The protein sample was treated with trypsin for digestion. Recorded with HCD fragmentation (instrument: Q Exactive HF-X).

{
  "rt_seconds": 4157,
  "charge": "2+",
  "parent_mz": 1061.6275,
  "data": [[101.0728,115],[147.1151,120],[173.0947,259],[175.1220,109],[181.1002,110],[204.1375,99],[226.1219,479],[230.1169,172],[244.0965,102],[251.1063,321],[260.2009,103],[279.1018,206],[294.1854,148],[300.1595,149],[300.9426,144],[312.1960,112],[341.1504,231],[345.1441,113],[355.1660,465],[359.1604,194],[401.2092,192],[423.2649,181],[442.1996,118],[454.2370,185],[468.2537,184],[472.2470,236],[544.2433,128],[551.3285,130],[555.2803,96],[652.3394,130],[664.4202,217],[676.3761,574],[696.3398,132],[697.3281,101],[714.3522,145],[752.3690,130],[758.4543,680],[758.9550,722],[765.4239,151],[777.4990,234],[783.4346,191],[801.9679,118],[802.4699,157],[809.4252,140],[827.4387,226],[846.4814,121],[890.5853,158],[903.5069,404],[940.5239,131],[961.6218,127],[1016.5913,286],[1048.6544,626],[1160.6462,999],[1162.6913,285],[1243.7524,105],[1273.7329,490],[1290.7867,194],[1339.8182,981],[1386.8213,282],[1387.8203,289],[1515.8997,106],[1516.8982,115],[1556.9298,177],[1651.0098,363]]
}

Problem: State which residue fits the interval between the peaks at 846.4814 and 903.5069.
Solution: The interval measures 57.0255 and matches glycine (G), residue mass 57.0215.

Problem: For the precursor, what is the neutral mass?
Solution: Take the m/z, subtract 1.00728, multiply what remains by 2, and you get 2121.240 Da.

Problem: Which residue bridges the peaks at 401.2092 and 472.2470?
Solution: Gap 71.0378: alanine (A), residue mass 71.0371.

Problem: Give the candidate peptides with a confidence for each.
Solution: {"TALDAPTLPLIIGGLPDFLGK": "almost certain"}

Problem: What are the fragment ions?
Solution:
- 1339.8182: y13
- 676.3761: y6
- 903.5069: y9
- 1651.0098: y16
- 1016.5913: y10
- 173.0947: b2
- 472.2470: b5
- 401.2092: b4
- 783.4346: b8
- 454.2370: b5-H2O
- 765.4239: b8-H2O
- 300.1595: internal ALD
- 294.1854: internal PTL-H2O
- 652.3394: b7-H2O
- 846.4814: y8
- 147.1151: y1
- 312.1960: internal PTL
- 204.1375: y2

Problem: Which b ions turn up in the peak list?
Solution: b2, b4, b5 and b8.

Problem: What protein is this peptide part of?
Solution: Sialate O-acetylesterase domain-containing protein (BTBSAS_20119, A0A2X0QHZ7, Brochothrix thermosphacta), residues 144 to 164; it is shared, with other genes numbering 1.